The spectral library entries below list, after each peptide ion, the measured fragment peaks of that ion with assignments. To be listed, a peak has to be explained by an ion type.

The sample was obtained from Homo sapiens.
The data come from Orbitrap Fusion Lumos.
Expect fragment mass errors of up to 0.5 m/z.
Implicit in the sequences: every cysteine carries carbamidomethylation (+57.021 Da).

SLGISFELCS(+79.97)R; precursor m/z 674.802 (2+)
157.09 2 y1-H2O+
175.13 2 y1+
258.19 2 b3+
371.30 2 b4+
458.31 4 b5+
626.06 100 p-H3PO4++
Confidence in the match: 95%